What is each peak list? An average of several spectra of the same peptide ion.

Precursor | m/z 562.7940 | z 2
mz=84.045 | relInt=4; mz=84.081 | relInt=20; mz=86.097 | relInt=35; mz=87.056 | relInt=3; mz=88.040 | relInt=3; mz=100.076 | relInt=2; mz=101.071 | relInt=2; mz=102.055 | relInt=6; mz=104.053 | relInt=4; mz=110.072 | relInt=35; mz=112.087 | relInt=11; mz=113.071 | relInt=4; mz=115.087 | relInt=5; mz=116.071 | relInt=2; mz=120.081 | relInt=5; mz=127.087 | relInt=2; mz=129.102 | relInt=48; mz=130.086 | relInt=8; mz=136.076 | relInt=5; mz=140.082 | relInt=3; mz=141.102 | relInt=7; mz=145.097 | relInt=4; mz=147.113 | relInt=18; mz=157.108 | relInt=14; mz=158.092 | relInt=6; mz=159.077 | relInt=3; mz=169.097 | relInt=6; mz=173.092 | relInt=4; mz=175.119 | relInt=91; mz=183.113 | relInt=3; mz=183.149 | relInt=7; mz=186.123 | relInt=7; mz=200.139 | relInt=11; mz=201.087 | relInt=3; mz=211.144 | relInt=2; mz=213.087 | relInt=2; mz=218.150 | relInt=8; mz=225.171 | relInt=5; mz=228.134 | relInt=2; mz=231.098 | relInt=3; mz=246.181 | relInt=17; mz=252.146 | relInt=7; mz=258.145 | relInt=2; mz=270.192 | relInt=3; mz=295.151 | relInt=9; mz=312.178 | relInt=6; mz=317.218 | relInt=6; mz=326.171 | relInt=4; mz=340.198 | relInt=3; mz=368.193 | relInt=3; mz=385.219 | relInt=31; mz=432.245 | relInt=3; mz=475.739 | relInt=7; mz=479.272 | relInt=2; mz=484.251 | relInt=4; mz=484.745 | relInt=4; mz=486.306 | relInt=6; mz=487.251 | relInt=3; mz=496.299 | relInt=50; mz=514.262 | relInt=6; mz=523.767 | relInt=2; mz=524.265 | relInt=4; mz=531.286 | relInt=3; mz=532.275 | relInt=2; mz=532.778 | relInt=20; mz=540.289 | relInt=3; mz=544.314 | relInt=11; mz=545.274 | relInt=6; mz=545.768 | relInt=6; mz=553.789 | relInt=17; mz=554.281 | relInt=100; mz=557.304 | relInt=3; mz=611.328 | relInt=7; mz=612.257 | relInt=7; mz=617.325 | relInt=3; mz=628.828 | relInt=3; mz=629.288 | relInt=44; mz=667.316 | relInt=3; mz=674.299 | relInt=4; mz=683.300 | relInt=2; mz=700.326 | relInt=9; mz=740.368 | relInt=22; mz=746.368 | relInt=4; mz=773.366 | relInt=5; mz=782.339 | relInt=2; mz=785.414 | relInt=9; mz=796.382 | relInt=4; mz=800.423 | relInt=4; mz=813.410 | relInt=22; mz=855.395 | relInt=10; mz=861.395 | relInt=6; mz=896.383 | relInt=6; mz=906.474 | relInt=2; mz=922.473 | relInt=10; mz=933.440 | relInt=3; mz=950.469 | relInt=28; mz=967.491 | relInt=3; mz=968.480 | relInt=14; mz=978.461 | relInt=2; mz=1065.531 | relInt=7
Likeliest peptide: RIDEDAIHR (99%)
Mods: none
Organism: Escherichia coli
Labelled peaks:
y1	175.119
y2	312.178
y4	496.299
y5	611.328
y6	740.368
y7	855.395
y8	968.480
y8 2+	484.745
b2	270.192
b3	385.219
b4	514.262
b5	629.288
b6	700.326
b7	813.410
b8	950.469
b8 2+	475.739
y1-H2O	157.108
y1-NH3	158.092
y2-NH3	295.151
y4-NH3	479.272
b3-NH3	368.193
b5-NH3	612.257
b6-NH3	683.300
b7-NH3	796.382
b8-NH3	933.440
a7	785.414
a8	922.473
precursor-H2O 2+	553.789
precursor-NH3 2+	554.281
imm(E-H2O)	84.045
imm(L/I)	86.097
imm(D)	88.040
imm(E)	102.055
imm(H)	110.072
imm(R-NH3)	112.087

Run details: Origin (species): Escherichia coli. The technique used to fragment the peptides was HCD.